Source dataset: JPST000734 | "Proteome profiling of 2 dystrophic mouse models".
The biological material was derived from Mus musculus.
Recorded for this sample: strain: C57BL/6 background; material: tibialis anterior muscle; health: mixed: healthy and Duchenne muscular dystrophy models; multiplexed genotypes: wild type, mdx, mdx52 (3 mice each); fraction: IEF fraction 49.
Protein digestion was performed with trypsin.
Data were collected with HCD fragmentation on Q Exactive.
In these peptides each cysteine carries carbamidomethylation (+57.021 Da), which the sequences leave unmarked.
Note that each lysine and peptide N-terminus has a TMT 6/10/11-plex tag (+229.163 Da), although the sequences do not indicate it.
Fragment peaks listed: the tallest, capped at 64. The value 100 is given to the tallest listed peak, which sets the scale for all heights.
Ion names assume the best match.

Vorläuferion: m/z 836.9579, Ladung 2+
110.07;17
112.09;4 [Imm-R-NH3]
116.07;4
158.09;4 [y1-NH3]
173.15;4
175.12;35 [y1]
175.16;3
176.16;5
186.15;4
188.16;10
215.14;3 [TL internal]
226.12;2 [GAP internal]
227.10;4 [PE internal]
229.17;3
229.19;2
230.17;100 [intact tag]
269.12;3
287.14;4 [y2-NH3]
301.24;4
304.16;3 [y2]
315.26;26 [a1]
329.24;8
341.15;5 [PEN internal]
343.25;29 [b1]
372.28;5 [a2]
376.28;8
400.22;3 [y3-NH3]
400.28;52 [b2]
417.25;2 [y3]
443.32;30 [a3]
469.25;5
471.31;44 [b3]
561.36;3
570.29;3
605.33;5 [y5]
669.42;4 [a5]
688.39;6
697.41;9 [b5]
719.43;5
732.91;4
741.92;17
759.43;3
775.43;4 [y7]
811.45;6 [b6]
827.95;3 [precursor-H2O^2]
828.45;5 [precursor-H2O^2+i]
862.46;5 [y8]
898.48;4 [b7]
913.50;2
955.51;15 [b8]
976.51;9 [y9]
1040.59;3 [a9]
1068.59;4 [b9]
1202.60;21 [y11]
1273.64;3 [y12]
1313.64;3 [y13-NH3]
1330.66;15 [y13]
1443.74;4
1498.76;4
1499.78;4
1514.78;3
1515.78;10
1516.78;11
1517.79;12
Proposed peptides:
- LGAPENSGISTLER [firm, 99%]
PTMs: only the fixed ones; Formula: C68[13C]4H122N19[15N]O25; Calculated monoisotopic mass: 1671.8995 Da; Source protein: FERM, ARHGEF and pleckstrin domain-containing protein 1 (Farp1, F8VPU2); Protein's organism: Mus musculus; Observed mass: 1671.901 Da; Order not shown by the fragments: P4-E5, S10-T11